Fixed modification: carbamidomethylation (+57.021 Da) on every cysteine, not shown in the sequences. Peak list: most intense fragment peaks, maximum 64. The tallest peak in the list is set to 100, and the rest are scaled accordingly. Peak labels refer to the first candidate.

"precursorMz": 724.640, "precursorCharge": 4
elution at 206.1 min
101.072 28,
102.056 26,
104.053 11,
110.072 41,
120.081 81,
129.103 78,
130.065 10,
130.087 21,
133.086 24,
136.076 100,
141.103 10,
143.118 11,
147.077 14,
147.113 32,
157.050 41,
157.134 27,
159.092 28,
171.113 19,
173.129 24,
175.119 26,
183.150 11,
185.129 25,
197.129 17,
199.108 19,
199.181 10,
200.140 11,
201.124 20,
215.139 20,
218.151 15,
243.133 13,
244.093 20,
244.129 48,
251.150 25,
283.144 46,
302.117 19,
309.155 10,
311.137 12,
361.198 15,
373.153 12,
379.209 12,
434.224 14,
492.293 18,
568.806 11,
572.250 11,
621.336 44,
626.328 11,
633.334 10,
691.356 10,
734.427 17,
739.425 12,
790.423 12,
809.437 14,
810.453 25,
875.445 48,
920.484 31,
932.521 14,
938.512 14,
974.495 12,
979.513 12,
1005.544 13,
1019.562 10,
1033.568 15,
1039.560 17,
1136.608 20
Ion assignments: 147.113 (y1); 218.151 (y2); 434.224 (y4); 691.356 (y6); 790.423 (y7); 1019.562 (y9); 875.445 (y15(2+)); 251.150 (b2); 379.209 (b3); 492.293 (b4); 621.336 (b5); 734.427 (b6); 920.484 (b8); 1033.568 (b9); 626.328 (b16(3+)); 129.103 (y1-H2O); 130.087 (y1-NH3); 200.140 (y2-H2O); 201.124 (y2-NH3); 809.437 (y14-NH3(2+)); 361.198 (b3-H2O); 101.072 (immonium Q); 102.056 (immonium E); 104.053 (immonium M); 110.072 (immonium H)
Ranking: {"HLQIEIEGLIDQMIDKTKVEKSEAK": "very high, 99%"}
Mods: none; Calculated mass: 2894.5423 Da; Matched intensity: 40%; Cleavages seen: 14 of 24; Protein: Protein diaphanous homolog 1 (DIAPH1, O60610); Species: Homo sapiens

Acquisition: In terms of species, the sample is from Homo sapiens. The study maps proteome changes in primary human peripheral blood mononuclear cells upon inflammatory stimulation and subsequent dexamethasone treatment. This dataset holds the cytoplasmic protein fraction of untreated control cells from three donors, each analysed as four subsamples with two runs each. Sample details: material: peripheral blood mononuclear cells; treatment: untreated control; extract: cytoplasmic proteins; method: LC-MS/MS, Q Exactive. Digestion was done with trypsin. Fragmentation: HCD.